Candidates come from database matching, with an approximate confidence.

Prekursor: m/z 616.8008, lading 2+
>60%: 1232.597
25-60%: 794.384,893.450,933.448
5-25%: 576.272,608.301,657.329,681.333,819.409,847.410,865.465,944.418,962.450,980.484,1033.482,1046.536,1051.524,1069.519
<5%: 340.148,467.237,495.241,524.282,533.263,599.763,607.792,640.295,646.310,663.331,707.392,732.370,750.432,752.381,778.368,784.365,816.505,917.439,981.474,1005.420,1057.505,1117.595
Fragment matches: 340.148 [y3 +SAY] | 576.272 [y5 +HV] | 732.370 [y6 +R] | 819.409 [y7 +S] | 933.448 [y8 +N] | 467.237 [y8^2] | 1046.536 [y9 +I] | 657.329 [b6] | 794.384 [b7 +H] | 893.450 [b8 +V] | 980.484 [b9 +S] | 1051.524 [b10 +A] | 640.295 [b6-17] | 865.465 [a8] | 607.792 [precursor-18^2] | 608.301 [precursor-17^2] | 1232.597 [precursor] | 495.241 [NSRH internal] | 981.474 [b9 iso1]
Best match: DAINSRHVSAY
Posterior probability: 0.99
Elemental formula: C52H81N17O18
Calculated monoisotopic mass: 1231.5945 Da
Share of listed intensity explained: 79%
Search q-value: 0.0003
Protein: Filamin-C (FLNC, Q14315)
Protein positions: 1855-1865
Organism: Homo sapiens
Neutral mass: 1231.587 Da

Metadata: Sample species: Homo sapiens. Recorded for this sample: material: pleural effusion cells; clinical group: epithelioid malignant pleural mesothelioma; extract: HLA class I peptides (W6/32 immunoprecipitation). The peptides were measured without protease digestion. Mass spectrometer used: Bruker Daltonics timsTOF series.